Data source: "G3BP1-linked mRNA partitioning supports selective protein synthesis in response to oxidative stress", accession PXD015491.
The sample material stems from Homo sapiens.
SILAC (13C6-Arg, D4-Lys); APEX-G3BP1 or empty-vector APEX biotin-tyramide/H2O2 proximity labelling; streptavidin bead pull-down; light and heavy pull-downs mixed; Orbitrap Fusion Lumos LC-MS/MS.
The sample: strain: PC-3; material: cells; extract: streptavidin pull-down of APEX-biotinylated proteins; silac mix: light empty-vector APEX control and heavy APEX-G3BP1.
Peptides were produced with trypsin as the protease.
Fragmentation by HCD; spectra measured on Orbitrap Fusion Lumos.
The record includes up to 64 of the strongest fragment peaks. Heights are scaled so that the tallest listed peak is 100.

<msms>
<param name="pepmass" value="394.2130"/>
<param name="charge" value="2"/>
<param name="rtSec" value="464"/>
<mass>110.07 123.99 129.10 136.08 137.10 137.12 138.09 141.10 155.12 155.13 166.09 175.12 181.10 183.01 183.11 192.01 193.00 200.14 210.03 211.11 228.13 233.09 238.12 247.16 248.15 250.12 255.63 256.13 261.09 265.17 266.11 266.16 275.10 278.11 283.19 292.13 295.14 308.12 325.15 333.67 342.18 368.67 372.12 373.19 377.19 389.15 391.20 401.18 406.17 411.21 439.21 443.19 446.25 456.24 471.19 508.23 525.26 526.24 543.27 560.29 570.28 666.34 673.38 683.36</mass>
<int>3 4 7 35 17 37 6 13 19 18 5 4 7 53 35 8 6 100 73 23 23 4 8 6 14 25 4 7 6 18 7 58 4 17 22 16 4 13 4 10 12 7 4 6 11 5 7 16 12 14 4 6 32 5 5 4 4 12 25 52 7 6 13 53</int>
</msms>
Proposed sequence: NGAVYGAK[Label:13C(6)15N(2)]
Probability: 0.98
Mods: a heavy SILAC label on K8 | Formula: C28[13C]6H54N8[15N]2O11 | Mass error: -0.1 ppm | Cleavages seen: 4 of 7 | Species: Homo sapiens | Measured neutral mass: 786.411 Da | Residues whose order the peaks leave open: G2-V4, G6-A7
Peaks accounted for: y1 (155.13) | y3 (283.19) | y4 (446.25) | y7 (673.38) | y1-H2O (137.12) | y3-H2O (265.17) | y3-NH3 (266.16) | b4-NH3 (325.15) | imm(Y) (136.08)